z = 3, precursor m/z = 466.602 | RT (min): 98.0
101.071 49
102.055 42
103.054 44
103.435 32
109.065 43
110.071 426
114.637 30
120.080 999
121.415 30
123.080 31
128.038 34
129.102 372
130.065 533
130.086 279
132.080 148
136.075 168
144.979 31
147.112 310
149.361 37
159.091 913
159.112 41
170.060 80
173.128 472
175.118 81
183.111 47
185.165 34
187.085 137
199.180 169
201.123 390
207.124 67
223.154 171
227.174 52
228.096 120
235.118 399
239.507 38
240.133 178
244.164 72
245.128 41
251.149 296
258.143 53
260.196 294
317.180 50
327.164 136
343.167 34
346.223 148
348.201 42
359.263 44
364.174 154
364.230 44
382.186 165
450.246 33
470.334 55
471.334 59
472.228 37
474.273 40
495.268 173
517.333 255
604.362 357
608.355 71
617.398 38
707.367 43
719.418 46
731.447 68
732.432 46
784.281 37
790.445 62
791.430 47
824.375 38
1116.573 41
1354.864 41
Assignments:
m/z 147.112: y1
m/z 260.196: y2
m/z 359.263: y3
m/z 517.333: y5
m/z 604.362: y6
m/z 790.445: y7
m/z 245.128: b2
m/z 382.186: b3
m/z 495.268: b4
m/z 608.355: b5
m/z 129.102: y1-H2O
m/z 130.086: y1-NH3
m/z 364.174: b3-H2O
m/z 173.128: internal TV-CO
m/z 183.111: internal TV-H2O
m/z 199.180: internal LL-CO
m/z 201.123: internal TV
m/z 207.124: internal PH-CO
m/z 223.154: internal HL-CO
m/z 227.174: internal LL
m/z 235.118: internal PH
m/z 240.133: internal GTV-H2O
m/z 251.149: internal HL
m/z 258.143: internal GTV
m/z 348.201: internal PHL
m/z 364.230: internal HLL
m/z 110.071: immonium H
m/z 120.080: immonium F
m/z 159.091: immonium W
Best candidate: FPHLLWSGTVLK, 99%
Modifications: none | Monoisotopic mass: 1396.7867 Da | Explained intensity: 72% | Backbone bonds with an ion: 9 of 11

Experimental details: Sample from Mytilus edulis. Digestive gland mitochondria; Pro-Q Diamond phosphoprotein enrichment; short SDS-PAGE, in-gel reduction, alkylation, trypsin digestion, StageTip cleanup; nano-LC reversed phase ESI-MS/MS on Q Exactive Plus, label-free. Digestion of the proteins employed trypsin.